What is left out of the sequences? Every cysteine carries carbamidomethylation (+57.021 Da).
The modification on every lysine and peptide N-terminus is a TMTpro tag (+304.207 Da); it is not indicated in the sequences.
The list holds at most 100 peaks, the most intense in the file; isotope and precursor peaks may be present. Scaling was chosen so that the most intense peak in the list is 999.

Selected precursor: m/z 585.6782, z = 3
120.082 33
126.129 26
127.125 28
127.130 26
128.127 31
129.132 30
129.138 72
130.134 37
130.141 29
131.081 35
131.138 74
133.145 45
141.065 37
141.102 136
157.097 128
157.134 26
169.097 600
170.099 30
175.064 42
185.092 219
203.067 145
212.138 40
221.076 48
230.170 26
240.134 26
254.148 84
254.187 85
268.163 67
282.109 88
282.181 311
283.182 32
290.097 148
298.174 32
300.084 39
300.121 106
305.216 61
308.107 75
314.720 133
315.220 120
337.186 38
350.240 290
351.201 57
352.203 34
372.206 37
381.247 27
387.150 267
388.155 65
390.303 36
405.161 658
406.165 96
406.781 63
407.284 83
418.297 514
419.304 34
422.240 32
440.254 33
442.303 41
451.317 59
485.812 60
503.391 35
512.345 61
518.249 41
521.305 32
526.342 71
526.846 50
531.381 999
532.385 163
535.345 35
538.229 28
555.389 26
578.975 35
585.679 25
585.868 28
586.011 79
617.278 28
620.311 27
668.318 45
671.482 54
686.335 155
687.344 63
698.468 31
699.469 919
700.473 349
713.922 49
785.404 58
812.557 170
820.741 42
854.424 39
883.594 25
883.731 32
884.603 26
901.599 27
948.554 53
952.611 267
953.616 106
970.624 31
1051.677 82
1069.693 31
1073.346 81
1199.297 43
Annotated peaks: tag reporter (126.129); tag reporter (127.125); tag reporter (127.130); tag reporter (128.127); tag reporter (129.132); tag reporter (129.138); tag reporter (130.134); tag reporter (130.141); tag reporter (131.138); tag reporter (133.145); int(PA-CO) (141.102); int(PS-CO) (157.097); int(PA) (169.097); int(PA) 13C (170.099); int(PS) (185.092); y2-H2O (203.067); y2 (221.076); int(VPA) (268.163); int(PSD-H2O) (282.109); int(LPA) (282.181); int(LPA) 13C (283.182); y3-H2O (290.097); int(LPS) (298.174); int(PSD) (300.121); intact tag (305.216); y3 (308.107); int(VPAL) (381.247); y4-H2O (387.150); y4-H2O 13C (388.155); a1 (390.303); y4 (405.161); y4 13C (406.165); b1 (418.297); b1 13C (419.304); a2 (503.391); y5 (518.249); b2 (531.381); b2 13C (532.385); precursor+++ (585.679); y7-H2O (668.318); y7 (686.335); y7 13C (687.344); b4 (699.469); b4 13C (700.473); y8 (785.404); b5 (812.557); y9-H2O (854.424); b6 (883.594); b6 13C (884.603); b7-H2O (952.611); b7-H2O 13C (953.616); b7 (970.624); b8-H2O (1051.677); b8 (1069.693)
Suggested sequence: LLPALASVPALPSDS (confident, 99%)
Precursor error: -1.3 ppm; Cleavages seen: 11 of 14; Taxon: Homo sapiens; Neutral mass: 1754.013 Da; Order not shown by the fragments: P3-A4, P9-A10, D14-S15

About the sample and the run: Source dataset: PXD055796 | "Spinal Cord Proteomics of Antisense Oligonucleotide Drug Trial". The sample was prepared from Homo sapiens. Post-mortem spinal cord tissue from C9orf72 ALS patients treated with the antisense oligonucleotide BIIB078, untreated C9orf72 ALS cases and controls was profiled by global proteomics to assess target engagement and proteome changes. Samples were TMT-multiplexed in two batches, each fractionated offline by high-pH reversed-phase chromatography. Digested with trypsin. Peptides were fragmented with HCD and the spectra were recorded on Orbitrap Astral.